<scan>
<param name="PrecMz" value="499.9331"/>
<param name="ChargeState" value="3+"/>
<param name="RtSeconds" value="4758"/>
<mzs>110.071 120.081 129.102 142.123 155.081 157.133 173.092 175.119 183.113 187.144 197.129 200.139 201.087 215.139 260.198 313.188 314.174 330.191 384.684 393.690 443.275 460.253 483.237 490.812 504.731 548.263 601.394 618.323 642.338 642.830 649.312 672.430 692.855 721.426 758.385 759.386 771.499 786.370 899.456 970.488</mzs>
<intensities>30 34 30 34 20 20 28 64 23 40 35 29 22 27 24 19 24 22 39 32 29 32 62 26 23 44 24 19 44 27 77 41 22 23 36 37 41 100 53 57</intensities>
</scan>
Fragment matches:
110.071	imm. H
155.081	int. TA-H2O
173.092	int. TA
175.119	y(1)
187.144	a(2)
197.129	b(2)-H2O
201.087	int. AE
215.139	b(2)
314.174	int. AEI
384.684	y(7)-H2O++
393.690	y(7)++
548.263	y(5)
642.338	y(12)++
649.312	y(6)
692.855	y(13)++
786.370	y(7)
899.456	y(8)
970.488	y(9)
Possible identities:
1. LTAEIALHTGMANR, 99%
Molecular formula: C63H108N20O20S
Matched intensity: 54%
Species: Mycobacterium tuberculosis
Measured neutral mass: 1496.777 Da
Stretches of unproven order: A3-I5, G10-N13

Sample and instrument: Origin (species): Mycobacterium tuberculosis H37Rv. The proteins were cleaved with trypsin. Analysis was carried out on Orbitrap Eclipse.